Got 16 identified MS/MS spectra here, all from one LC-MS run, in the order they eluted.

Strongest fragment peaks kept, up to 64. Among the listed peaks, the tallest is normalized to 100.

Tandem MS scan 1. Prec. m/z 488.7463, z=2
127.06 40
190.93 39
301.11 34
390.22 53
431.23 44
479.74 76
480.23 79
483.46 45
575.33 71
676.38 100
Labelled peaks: 575.33 y5 | 676.38 y6 +T | 431.23 y8++ +GQ | 301.11 b3 +DGQ | 479.74 precursor-H2O++ | 480.23 precursor-NH3++
Match: DGQTGKSQR
Match confidence: 90%

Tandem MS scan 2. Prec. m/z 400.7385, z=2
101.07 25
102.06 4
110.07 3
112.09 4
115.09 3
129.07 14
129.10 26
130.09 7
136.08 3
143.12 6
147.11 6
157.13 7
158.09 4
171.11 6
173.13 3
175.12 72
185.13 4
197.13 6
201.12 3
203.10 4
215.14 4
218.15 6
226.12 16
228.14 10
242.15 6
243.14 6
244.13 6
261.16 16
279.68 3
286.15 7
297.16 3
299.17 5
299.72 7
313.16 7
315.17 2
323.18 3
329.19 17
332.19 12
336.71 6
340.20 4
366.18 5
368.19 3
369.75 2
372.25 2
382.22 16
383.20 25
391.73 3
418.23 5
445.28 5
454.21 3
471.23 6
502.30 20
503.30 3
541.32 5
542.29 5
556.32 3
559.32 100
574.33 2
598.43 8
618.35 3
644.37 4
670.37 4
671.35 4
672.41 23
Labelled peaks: 147.11 y1 +K | 261.16 y2 +N | 332.19 y3 +A | 445.28 y4 +L | 502.30 y5 +G | 559.32 y6 +G | 672.41 y7 +L | 336.71 y7++ | 129.07 b2 +GA | 242.15 b3 +L | 299.17 b4 +G | 129.10 y1-H2O | 130.09 y1-NH3 | 244.13 y2-NH3 | 315.17 y3-NH3 | 243.14 y5-NH3++ | 542.29 y6-NH3 | 101.07 a2 | 391.73 precursor-H2O++ | 143.12 LG-CO internal | 157.13 AL-CO internal | 171.11 LG internal | 185.13 AL internal | 228.14 LGG internal
Match: GALGGLANK
Match confidence: 99%

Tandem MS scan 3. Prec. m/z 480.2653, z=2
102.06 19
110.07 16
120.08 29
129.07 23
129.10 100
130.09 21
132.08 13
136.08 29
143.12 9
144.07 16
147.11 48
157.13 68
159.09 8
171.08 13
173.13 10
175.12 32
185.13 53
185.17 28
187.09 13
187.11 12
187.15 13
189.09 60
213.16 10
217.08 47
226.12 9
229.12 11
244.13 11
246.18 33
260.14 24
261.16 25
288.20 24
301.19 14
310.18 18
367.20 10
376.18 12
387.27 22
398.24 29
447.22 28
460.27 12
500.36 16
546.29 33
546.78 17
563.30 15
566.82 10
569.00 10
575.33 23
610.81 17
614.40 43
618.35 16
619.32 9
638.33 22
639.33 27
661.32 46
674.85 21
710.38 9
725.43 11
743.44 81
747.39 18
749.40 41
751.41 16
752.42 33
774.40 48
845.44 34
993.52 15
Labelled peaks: 175.12 y1 +R | 288.20 y2 +L | 387.27 y3 +V | 500.36 y4 +L | 614.40 y5 +N | 743.44 y6 +E | 217.08 b2 +SE | 725.43 y6-H2O | 189.09 a2 | 102.06 Imm-E
Match: SEENLVLR
Match confidence: 98%
Looks chimeric with: LALDVADNK/2 at m/z 479.77, with 147.11 y1 | 185.13 b2 | 261.16 y2 | 376.18 y3 | 447.22 y4 | 546.29 y5 | 661.32 y6 | 774.40 y7 | 845.44 y8

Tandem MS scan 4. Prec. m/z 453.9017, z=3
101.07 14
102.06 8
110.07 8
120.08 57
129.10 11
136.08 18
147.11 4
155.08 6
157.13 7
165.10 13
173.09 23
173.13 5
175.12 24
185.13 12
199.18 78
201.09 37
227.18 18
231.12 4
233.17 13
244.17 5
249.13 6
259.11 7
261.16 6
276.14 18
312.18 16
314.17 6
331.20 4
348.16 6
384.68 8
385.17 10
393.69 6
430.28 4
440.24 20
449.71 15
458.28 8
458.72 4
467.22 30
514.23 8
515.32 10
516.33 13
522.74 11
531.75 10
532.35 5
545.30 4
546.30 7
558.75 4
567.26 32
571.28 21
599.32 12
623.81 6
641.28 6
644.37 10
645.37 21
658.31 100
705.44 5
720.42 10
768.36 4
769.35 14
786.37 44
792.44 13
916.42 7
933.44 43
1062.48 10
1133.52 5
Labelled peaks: 175.12 y1 +R | 312.18 y2 +H | 440.24 y3 +Q | 571.28 y4 +M | 658.31 y5 +S | 786.37 y6 +Q | 393.69 y6++ | 933.44 y7 +F | 467.22 y7++ | 1062.48 y8 +E | 531.75 y8++ | 1133.52 y9 +A | 567.26 y9++ | 623.81 y10++ +I | 227.18 b2 +II | 641.28 y5-NH3 | 768.36 y6-H2O | 769.35 y6-NH3 | 384.68 y6-H2O++ | 385.17 y6-NH3++ | 916.42 y7-NH3 | 458.72 y7-NH3++ | 522.74 y8-H2O++ | 558.75 y9-NH3++ | 199.18 a2 | 157.13 IA-CO internal | 173.09 AE-CO internal | 185.13 IA internal | 201.09 AE internal | 276.14 FQ internal | 314.17 IAE internal | 348.16 AEF internal | 101.07 Imm-Q | 102.06 Imm-E | 110.07 Imm-H | 120.08 Imm-F
Match: IIAEFQSMQHR
Match confidence: 99%

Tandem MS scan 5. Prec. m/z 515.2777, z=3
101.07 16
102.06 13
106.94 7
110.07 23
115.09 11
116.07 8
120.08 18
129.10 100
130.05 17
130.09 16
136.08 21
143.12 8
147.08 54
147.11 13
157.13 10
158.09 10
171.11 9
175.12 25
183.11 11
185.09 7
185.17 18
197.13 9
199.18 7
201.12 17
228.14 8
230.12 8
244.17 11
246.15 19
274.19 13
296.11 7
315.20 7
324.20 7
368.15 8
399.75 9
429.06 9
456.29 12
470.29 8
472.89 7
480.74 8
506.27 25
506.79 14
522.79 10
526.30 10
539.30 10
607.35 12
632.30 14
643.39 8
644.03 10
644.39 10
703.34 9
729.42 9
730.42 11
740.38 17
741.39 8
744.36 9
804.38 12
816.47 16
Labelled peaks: 175.12 y1 +R | 274.19 y2 +V | 632.30 y5 +NED | 703.34 y6 +A | 804.38 y7 +T | 526.30 b6 | 158.09 y1-NH3 | 115.09 a2 | 101.07 Imm-Q | 102.06 Imm-E
Match: AAQVGVLTTANEDVR
Match confidence: 90%

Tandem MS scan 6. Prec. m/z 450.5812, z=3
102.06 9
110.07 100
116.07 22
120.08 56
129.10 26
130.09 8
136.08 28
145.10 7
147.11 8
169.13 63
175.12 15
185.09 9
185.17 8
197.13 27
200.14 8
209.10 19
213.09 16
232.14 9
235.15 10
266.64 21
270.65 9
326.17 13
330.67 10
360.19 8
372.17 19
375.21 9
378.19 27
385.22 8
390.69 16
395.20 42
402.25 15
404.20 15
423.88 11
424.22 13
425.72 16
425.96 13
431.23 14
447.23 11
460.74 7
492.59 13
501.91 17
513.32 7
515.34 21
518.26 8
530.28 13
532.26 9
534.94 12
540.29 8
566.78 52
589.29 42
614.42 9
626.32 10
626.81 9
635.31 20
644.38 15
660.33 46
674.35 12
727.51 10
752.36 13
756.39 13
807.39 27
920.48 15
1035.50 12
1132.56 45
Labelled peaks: 175.12 y1 +R | 402.25 y3 +QV | 515.34 y4 +L | 644.38 y5 +E | 375.21 b3 +M(+15.99)KV | 385.22 y3-NH3 | 431.23 y7-NH3++ | 102.06 Imm-E | 120.08 Imm-F
Match: M(+15.99)KVPSFELQVR
Match confidence: 90%
Looks chimeric with: VPVYAHPDLFAGHYGR/4 at m/z 450.48, with 197.13 b2 | 232.14 y2 | 395.20 y3 | 532.26 y4 | 589.29 y5 | 660.33 y6 | 807.39 y7 | 920.48 y8 | 1035.50 y9 | 1132.56 y10

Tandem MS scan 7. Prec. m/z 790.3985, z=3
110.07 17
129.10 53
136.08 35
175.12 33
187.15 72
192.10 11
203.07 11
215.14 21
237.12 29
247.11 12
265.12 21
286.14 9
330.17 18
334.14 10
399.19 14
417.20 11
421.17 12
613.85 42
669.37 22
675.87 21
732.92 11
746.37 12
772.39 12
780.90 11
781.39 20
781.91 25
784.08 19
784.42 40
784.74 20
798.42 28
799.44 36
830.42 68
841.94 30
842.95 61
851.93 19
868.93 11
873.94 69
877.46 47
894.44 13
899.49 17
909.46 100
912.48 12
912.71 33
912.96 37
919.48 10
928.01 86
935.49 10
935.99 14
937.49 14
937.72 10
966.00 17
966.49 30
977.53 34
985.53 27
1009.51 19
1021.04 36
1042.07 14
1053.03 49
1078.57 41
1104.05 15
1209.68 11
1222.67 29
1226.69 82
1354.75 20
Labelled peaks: 175.12 y1 +R | 781.91 y14++ | 830.42 y15++ +P | 873.94 y16++ +S | 909.46 y17++ +A | 966.00 y18++ +L | 1009.51 y19++ +S | 1053.03 y20++ +S | 265.12 b2 +YT | 746.37 b14++ | 798.42 y15-CH4SO++ | 841.94 y16-CH4SO++ | 877.46 y17-CH4SO++ | 247.11 b2-H2O | 334.14 b3-H2O | 421.17 b4-H2O | 237.12 a2 | 136.08 Imm-Y | 966.49 y18++ isotope
Match: YTSSLASPAELSQRPM(+15.99)GTGPFR
Match confidence: 90%
Looks chimeric with: TLDSVGLSGSVQPSNGNKEVLIR/3 at m/z 790.76, with 215.14 b2 | 330.17 b3 | 417.20 b4 | 1226.69 y11 | 1354.75 y12

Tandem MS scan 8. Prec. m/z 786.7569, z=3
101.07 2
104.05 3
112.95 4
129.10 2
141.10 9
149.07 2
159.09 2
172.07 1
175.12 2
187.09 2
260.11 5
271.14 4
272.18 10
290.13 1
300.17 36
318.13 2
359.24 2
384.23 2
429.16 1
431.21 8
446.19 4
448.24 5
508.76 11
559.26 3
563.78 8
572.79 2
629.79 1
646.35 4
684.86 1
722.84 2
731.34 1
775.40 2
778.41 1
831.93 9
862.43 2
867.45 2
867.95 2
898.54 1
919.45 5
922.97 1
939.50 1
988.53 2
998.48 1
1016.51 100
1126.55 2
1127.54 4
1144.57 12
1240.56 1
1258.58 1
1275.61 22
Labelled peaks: 939.50 y10 | 831.93 y17++ | 867.45 y18++ +A | 172.07 b2 +NG | 271.14 b3 +V | 384.23 b4 +L | 129.10 y1-H2O | 922.97 y19-NH3++ | 101.07 Imm-Q | 867.95 y18++ isotope
Match: NGVLIQAPPLTEADGPEAGRPAGK
Match confidence: 90%

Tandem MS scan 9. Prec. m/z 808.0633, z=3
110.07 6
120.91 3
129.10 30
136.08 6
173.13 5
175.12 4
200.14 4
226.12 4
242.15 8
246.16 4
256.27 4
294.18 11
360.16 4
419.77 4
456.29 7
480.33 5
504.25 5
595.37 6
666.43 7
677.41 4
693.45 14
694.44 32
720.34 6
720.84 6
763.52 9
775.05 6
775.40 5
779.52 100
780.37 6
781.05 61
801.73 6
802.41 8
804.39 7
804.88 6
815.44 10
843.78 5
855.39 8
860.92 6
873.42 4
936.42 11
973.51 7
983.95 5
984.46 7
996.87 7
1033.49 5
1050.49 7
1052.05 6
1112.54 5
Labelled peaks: 294.18 y2 +FK | 936.42 y8 | 720.34 y12++ | 860.92 y15++ +LPA | 983.95 y17++ +MD | 1033.49 y18++ +V | 456.29 b4 | 815.44 b7 +MDL | 129.10 y1-H2O | 136.08 Imm-Y | 984.46 y17++ isotope
Match: LDKVMDLPAPYDKPGM(+15.99)EPDFK
Match confidence: 90%

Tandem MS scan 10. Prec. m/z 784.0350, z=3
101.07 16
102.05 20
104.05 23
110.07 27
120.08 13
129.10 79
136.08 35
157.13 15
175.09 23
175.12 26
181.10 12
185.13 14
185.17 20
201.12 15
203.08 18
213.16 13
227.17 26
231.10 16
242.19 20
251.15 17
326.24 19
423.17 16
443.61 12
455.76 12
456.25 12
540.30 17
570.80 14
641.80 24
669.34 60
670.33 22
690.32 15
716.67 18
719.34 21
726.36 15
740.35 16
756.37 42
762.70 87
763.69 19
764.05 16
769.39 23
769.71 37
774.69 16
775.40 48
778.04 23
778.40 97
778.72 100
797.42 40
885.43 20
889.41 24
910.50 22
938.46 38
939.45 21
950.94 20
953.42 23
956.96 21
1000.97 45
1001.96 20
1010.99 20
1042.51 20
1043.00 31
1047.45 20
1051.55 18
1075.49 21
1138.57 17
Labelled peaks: 175.12 y1 +R | 540.30 y4 +FFA | 669.34 y5 +E | 797.42 y6 +K | 910.50 y7 +L | 455.76 y7++ | 570.80 y9++ +TE | 1000.97 y16++ | 716.67 y17+++ +M(+15.99) | 740.35 y18+++ +A | 203.08 b2 +MA | 175.09 a2 | 762.70 precursor-CH4SO+++ | 778.04 precursor-H2O+++ | 102.05 Imm-E | 104.05 Imm-M | 120.08 Imm-F
Match: MAM(+15.99)TESREEETELKEFFAR
Match confidence: 85%

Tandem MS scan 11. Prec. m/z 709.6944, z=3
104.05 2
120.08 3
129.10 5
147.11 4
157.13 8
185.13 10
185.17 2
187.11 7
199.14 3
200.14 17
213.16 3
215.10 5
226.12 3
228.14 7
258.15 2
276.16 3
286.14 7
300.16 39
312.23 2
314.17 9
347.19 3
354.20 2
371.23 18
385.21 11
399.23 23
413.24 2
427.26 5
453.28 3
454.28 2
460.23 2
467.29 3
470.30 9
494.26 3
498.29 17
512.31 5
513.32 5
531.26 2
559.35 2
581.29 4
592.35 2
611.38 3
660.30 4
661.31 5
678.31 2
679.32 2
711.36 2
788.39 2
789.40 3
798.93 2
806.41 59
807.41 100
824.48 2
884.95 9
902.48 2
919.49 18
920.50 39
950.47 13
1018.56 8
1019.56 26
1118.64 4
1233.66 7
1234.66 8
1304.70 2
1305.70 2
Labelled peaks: 147.11 y1 +K | 276.16 y2 +E | 559.35 y5 +GIL | 798.93 y14++ | 884.95 y16++ +GD | 950.47 y17++ +M | 228.14 b2 +NL | 129.10 y1-H2O | 258.15 y2-H2O | 371.23 y3-H2O | 200.14 a2 | 104.05 Imm-M
Match: NLMGDAMTKYEKADGILEK
Match confidence: 90%
Looks chimeric with: LADVVLPGASFAEK/2 at m/z 708.90, with 185.13 b2 | 300.16 b3 | 347.19 y3 | 399.23 b4 | 498.29 b5 | 581.29 y5 | 611.38 b6 | 806.41 y8 | 919.49 y9 | 1018.56 y10

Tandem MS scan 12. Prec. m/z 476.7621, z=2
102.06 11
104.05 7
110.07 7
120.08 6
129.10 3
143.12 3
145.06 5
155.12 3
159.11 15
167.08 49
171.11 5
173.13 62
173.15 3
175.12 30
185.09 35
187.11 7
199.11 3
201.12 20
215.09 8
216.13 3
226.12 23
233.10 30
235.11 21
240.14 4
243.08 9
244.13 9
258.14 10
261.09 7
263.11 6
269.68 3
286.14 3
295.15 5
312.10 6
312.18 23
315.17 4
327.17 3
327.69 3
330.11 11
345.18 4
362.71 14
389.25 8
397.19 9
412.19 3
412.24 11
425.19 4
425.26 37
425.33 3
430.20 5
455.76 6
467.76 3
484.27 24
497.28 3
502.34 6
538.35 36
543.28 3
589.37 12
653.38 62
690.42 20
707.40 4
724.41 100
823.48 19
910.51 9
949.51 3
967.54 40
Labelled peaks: 175.12 y1 +R | 389.25 y3 +LT | 502.34 y4 +I | 589.37 y5 +S | 690.42 y6 +T | 263.11 b2 +DF | 235.11 a2 | 467.76 precursor-H2O++ | 120.08 Imm-F
Match: DFTSILTR
Match confidence: 90%
Looks chimeric with: EMSLGSVADIIHR/3 at m/z 476.59, with 261.09 b2 | 312.18 y2 | 425.26 y3 | 538.35 y4 | 653.38 y5 | 724.41 y6 | 823.48 y7 | 910.51 y8 | 967.54 y9

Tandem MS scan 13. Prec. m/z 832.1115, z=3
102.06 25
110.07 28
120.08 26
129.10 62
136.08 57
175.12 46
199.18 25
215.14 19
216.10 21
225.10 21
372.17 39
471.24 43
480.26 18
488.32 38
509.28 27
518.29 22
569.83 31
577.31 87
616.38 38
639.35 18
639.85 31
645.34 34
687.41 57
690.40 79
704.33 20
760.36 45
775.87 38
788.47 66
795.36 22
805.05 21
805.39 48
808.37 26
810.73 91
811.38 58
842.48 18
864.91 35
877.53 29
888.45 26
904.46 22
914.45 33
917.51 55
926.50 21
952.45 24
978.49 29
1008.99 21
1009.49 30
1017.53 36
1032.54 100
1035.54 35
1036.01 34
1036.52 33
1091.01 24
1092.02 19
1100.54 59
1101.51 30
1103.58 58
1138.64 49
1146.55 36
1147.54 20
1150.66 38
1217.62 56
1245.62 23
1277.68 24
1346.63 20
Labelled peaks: 175.12 y1 +R | 488.32 y4 +TIV | 616.38 y5 +Q | 687.41 y6 +A | 788.47 y7 +T | 917.51 y8 +E | 1032.54 y9 +D | 1103.58 y10 +A | 1217.62 y11 +N | 577.31 b6 | 690.40 b7 +I | 518.29 b10++ +PFT | 1277.68 b12 +LE | 639.35 b12++ | 904.46 b17++ | 509.28 b10-H2O++ | 102.06 Imm-E | 110.07 Imm-H | 120.08 Imm-F
Match: IPGATHIPFTLENADETAQTIVR
Match confidence: 99%
Looks chimeric with: IIRDGEILLDIVEEKDASPSQR/3 at m/z 832.79, with 645.34 y6 | 760.36 y7 | 1146.55 y10 | 1245.62 y11

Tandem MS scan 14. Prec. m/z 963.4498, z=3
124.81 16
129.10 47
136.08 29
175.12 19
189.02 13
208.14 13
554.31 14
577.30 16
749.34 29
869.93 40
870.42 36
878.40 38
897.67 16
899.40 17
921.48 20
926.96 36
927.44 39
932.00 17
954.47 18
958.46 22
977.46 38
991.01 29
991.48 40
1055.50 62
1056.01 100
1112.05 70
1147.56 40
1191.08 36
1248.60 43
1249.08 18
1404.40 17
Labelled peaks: 175.12 y1 +R | 954.47 y7 | 869.93 y15++ | 926.96 y16++ +N | 1055.50 y18++ +EQ | 1112.05 y19++ +L | 1147.56 y20++ +A | 1191.08 y21++ +S | 1056.01 y18++ isotope
Match: MDFNSALEQNPAVTVSTEESERFMR
Match confidence: 90%

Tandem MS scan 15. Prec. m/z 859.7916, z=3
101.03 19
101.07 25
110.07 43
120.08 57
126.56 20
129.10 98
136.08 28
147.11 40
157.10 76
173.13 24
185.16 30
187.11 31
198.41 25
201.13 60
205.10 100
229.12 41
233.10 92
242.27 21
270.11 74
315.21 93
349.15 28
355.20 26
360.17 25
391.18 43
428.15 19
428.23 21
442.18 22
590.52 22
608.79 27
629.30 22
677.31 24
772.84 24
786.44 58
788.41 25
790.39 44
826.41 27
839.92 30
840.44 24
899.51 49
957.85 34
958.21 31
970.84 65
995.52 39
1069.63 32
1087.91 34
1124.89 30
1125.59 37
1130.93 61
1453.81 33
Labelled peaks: 147.11 y1 +K | 315.21 y3 +PA | 786.44 y8 | 1069.63 y11 +AVI | 1453.81 y14 +PTW | 270.11 b3 +PGD | 790.39 b14++ | 839.92 b15++ +V | 129.10 y1-H2O | 201.13 y2-NH3 | 101.07 Imm-Q | 110.07 Imm-H | 120.08 Imm-F
Match: PGDIQEFLSHPTWAVIGVSLDPAK
Match confidence: 90%

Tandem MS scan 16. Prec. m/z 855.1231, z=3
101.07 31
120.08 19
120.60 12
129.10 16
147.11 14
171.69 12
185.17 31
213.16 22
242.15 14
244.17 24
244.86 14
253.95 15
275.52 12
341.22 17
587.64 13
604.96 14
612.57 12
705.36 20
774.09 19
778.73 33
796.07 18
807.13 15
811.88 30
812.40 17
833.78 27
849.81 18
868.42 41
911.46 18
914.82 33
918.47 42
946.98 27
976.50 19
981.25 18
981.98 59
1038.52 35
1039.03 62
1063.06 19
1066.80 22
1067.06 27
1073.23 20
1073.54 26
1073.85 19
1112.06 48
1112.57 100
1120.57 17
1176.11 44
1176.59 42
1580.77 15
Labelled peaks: 705.36 y7 | 811.88 y15++ | 868.42 y16++ +L | 981.98 y18++ +QV | 1038.52 y19++ +L | 1112.06 y20++ +F | 1176.11 y21++ +Q | 213.16 b2 +VL | 341.22 b3 +Q | 1063.06 b19-H2O++ | 185.17 a2 | 101.07 Imm-Q | 120.08 Imm-F | 1039.03 y19++ isotope
Match: VLQFLQVLAERMESVDARGEVSS
Match confidence: 90%

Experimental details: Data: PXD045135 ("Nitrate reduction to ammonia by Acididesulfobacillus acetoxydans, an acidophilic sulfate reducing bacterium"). Organism(s): Acididesulfobacillus acetoxydans. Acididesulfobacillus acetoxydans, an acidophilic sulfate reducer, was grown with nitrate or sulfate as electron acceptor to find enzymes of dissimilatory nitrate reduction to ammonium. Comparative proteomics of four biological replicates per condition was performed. The sample was digested using trypsin. The instrument in this experiment was Orbitrap Exploris 480; ions were fragmented by HCD.